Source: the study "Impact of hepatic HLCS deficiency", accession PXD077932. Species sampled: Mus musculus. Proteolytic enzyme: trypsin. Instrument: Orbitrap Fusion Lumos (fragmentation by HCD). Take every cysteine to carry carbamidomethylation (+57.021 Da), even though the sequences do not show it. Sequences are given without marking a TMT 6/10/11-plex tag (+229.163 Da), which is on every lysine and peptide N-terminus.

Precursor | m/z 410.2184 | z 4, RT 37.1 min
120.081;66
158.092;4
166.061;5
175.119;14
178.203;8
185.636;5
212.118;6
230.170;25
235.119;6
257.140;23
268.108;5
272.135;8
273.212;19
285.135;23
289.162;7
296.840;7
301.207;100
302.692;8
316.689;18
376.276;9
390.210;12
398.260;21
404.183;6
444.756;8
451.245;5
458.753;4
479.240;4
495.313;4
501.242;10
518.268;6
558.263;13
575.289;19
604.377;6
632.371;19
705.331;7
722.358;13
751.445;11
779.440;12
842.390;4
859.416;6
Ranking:
* APPHFHFGQTNR | 99%
Mods: only the fixed ones | Chemical formula: C72[13C]4H109N22[15N]O18 | Theoretical neutral mass: 1636.8425 Da | Mass error: +1.2 ppm | Cleavages seen: 11 of 11 | Measured neutral mass: 1636.844 Da
Assignments: {"120.081": "immonium F", "158.092": "y1-NH3", "175.119": "y1", "230.170": "intact tag", "235.119": "int. PH", "257.140": "int. HF-CO", "272.135": "y2-NH3", "273.212": "a1", "285.135": "int. HF", "289.162": "y2", "301.207": "b1", "316.689": "b4++", "390.210": "y3", "398.260": "b2", "458.753": "b6++", "479.240": "int. PPHF", "495.313": "b3", "501.242": "y4-NH3", "518.268": "y4", "558.263": "y5-NH3", "575.289": "y5", "604.377": "a4", "632.371": "b4", "705.331": "y6-NH3", "722.358": "y6", "751.445": "a5", "779.440": "b5", "842.390": "y7-NH3", "859.416": "y7"}